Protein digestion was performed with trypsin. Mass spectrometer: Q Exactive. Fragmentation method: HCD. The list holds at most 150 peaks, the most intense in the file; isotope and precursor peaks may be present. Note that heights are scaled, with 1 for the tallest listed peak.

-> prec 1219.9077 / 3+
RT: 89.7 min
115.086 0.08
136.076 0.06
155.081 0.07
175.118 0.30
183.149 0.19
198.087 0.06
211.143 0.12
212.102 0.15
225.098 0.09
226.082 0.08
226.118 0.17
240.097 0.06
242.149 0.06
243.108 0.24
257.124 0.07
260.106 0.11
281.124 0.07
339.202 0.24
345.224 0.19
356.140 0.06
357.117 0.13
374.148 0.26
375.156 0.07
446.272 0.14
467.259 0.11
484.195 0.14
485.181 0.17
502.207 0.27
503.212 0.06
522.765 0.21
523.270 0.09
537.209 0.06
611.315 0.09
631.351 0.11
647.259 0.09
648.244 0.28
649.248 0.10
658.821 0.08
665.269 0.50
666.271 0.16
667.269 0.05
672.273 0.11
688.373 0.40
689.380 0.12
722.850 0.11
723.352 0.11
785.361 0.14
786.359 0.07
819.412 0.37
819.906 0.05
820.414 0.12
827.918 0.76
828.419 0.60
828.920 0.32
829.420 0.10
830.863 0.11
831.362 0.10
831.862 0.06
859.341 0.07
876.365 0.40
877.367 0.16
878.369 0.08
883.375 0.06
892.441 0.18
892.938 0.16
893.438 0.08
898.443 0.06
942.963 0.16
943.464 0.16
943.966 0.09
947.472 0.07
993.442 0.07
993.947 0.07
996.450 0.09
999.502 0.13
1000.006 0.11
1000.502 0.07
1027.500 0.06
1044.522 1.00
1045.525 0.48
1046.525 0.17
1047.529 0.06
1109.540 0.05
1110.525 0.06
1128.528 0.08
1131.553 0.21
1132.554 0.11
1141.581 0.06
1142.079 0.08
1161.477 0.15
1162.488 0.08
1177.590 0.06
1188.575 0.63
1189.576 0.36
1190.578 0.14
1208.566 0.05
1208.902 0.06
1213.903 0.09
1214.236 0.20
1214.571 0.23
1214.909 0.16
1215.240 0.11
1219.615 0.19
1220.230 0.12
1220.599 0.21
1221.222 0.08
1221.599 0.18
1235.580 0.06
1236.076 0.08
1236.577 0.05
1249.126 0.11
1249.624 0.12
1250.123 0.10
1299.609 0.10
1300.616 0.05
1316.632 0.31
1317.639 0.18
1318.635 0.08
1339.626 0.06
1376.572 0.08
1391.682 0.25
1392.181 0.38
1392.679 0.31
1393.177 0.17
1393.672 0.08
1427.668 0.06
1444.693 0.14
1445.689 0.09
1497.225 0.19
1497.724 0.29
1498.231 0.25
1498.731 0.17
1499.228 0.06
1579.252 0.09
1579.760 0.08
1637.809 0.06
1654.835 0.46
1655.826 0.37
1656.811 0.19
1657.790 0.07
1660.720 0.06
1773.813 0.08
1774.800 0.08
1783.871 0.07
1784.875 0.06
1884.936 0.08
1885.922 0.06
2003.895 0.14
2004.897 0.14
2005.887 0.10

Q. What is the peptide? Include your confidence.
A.
#1 QNMQYPNPGMGSAGNLLTEPLQQGSPQMGGQTGLR [0.99]

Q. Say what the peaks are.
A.
y1: 175.118
y3: 345.224
y4: 446.272
y6: 631.351
y7: 688.373
y8: 819.412
y9: 947.472
y10: 1044.522
y10 2+: 522.765
y11: 1131.553
y12: 1188.575
y13: 1316.632
y13 2+: 658.821
y14: 1444.693
y14 2+: 722.850
y16: 1654.835
y16 2+: 827.918
y17: 1783.871
y17 2+: 892.441
y18 2+: 942.963
y19 2+: 999.502
y22 2+: 1141.581
y25 2+: 1249.126
y28 2+: 1391.682
y30 2+: 1497.225
b2: 243.108
b3: 374.148
b4: 502.207
b5: 665.269
b7: 876.365
b10: 1161.477
b13: 1376.572
b16: 1660.720
b17: 1773.813
b19: 2003.895
y10-NH3: 1027.500
y13-NH3: 1299.609
y14-NH3: 1427.668
y16-NH3: 1637.809
b2-H2O: 225.098
b2-NH3: 226.082
b3-H2O: 356.140
b4-H2O: 484.195
b4-NH3: 485.181
b5-H2O: 647.259
b5-NH3: 648.244
b7-NH3: 859.341
precursor-H2O 3+: 1213.903
int. PG: 155.081
int. PL-CO: 183.149
int. PL: 211.143
int. PN: 212.102
int. PQ: 226.118
int. LQ: 242.149
int. QQ: 257.124
int. MQ: 260.106
int. PLQ: 339.202
int. PLQQ: 467.259
int. NMQY: 537.209
int. PLQQGS: 611.315
imm(Y): 136.076
b4 isotope: 503.212
y10 2+ isotope: 523.270
b5-NH3 isotope: 649.248
b5 isotope: 666.271
b5 2nd isotope: 667.269
y7 isotope: 689.380
y14 2+ isotope: 723.352
y8 isotope: 820.414
y16 2+ isotope: 828.419
y16 2+ 2nd isotope: 828.920
y16 2+ 3rd isotope: 829.420
b7 isotope: 877.367
b7 2nd isotope: 878.369
y17 2+ isotope: 892.938
y17 2+ 2nd isotope: 893.438
y18 2+ isotope: 943.464
y18 2+ 2nd isotope: 943.966
y19 2+ isotope: 1000.006
y19 2+ 2nd isotope: 1000.502
y10 isotope: 1045.525
y10 2nd isotope: 1046.525
y10 3rd isotope: 1047.529
y11 isotope: 1132.554
y22 2+ isotope: 1142.079
b10 isotope: 1162.488
y12 isotope: 1189.576
y12 2nd isotope: 1190.578
precursor-H2O 3+ isotope: 1214.236
precursor-H2O 3+ 2nd isotope: 1214.571
precursor-H2O 3+ 3rd isotope: 1214.909
y25 2+ isotope: 1249.624
y25 2+ 2nd isotope: 1250.123
y13-NH3 isotope: 1300.616
y13 isotope: 1317.639
y13 2nd isotope: 1318.635
y28 2+ isotope: 1392.181
y28 2+ 2nd isotope: 1392.679
y28 2+ 3rd isotope: 1393.177
y14 isotope: 1445.689
y30 2+ isotope: 1497.724
y30 2+ 2nd isotope: 1498.231
y30 2+ 3rd isotope: 1498.731
y16 isotope: 1655.826
y17 isotope: 1784.875
b19 isotope: 2004.897
b19 2nd isotope: 2005.887

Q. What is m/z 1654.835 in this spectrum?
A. m/z 1654.835: y16, the last 16 residues (PLQQGSPQMGGQTGLR), charge 1+.

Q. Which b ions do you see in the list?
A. b2, b3, b4, b5, b7, b10, b13, b16, b17 and b19.